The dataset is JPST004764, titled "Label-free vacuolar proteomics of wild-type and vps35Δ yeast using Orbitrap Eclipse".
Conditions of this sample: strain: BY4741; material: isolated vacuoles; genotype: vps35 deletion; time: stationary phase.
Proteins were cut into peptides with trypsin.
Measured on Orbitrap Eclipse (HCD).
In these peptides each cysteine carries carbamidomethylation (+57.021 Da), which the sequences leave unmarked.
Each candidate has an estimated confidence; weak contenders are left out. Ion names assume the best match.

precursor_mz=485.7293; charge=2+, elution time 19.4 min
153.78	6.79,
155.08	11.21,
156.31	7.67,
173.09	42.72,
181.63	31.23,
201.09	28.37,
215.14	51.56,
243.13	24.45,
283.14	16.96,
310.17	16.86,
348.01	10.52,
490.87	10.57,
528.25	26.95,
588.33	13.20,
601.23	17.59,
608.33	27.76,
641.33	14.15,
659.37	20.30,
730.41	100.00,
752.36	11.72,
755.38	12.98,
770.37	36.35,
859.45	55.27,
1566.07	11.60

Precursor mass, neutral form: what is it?
The value is 969.444 Da, the product of (m/z − 1.00728) and 2.

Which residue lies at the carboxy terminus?
Lysine, written K.

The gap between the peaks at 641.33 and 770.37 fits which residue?
A gap of 129.04 fits glutamate (E), residue mass 129.04.

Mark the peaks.
a2 173.09 | b2 201.09 | y2 310.17 | y4 528.25 | y5 641.33 | y6-H2O 752.36 | y6 770.37

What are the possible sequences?
* AEEISMYK | confident

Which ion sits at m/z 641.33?
Identity of m/z 641.33: y5 - the last 5 residues (ISMYK), charge 1+.

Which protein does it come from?
Pheromone-processing carboxypeptidase KEX1 (KEX1, P09620), residues 609 to 616.